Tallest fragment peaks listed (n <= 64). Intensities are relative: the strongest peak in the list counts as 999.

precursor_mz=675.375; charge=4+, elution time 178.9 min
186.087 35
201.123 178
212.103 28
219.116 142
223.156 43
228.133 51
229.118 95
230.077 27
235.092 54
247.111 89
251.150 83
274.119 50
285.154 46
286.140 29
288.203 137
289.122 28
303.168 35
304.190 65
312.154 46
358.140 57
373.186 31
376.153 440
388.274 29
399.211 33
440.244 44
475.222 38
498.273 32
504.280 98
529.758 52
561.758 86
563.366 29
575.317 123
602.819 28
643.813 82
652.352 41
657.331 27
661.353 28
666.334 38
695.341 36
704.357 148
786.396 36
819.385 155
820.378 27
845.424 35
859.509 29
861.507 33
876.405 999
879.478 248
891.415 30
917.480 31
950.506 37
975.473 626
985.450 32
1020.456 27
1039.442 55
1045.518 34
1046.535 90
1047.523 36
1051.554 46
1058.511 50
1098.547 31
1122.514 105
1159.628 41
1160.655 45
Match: KVVHVLEGESGSVVVQTAPGQVVSHR
Probability correct: 90%
Molecular formula: C117H196N36O37 | Calculated mass: 2697.4562 Da | Intensity explained: 10% | Cleavages seen: 7 of 25 | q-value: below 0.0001 | Order taken from the database: K1-V5, L6-V13, V14-Q16, P19-V22, S24-R26
Matched peaks:
186.087 35 ?
201.123 178 ?
212.103 28 ?
219.116 142 ?
223.156 43 ?
228.133 51 ?
229.118 95 ?
230.077 27 ?
235.092 54 ?
247.111 89 ?
251.150 83 ?
274.119 50 ?
285.154 46 ?
286.140 29 ?
288.203 137 ?
289.122 28 ?
303.168 35 ?
304.190 65 ?
312.154 46 ?
358.140 57 ?
373.186 31 ?
376.153 440 ?
388.274 29 ?
399.211 33 y_3
440.244 44 y_8++
475.222 38 ?
498.273 32 y_4
504.280 98 ?
529.758 52 ?
561.758 86 ?
563.366 29 b_5
575.317 123 ?
602.819 28 b_12-H2O++
643.813 82 ?
652.352 41 b_13-H2O++
657.331 27 ?
661.353 28 b_13++
666.334 38 ?
695.341 36 ?
704.357 148 ?
786.396 36 ?
819.385 155 ?
820.378 27 ?
845.424 35 ?
859.509 29 ?
861.507 33 ?
876.405 999 ?
879.478 248 y_8
891.415 30 ?
917.480 31 ?
950.506 37 y_9
975.473 626 ?
985.450 32 ?
1020.456 27 ?
1039.442 55 ?
1045.518 34 ?
1046.535 90 ?
1047.523 36 ?
1051.554 46 y_10
1058.511 50 ?
1098.547 31 ?
1122.514 105 ?
1159.628 41 ?
1160.655 45 ?
Likely interfering peptide: DLM(ox)VGDEASELR, charge 2, m/z 675.82; its peaks: 229.118 (b_2), 288.203 (y_2), 376.153 (b_3), 475.222 (b_4), 704.357 (y_6), 819.385 (y_7), 876.405 (y_8), 975.473 (y_9)

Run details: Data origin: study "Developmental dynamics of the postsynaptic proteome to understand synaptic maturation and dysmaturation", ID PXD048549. Species in the dataset: Callithrix jacchus and Mus musculus. Sample details: health: normal; time: adult; extract: postsynaptic density fraction. The protease used was trypsin. The mass spectrometer used was Q Exactive HF-X, with HCD as the fragmentation method.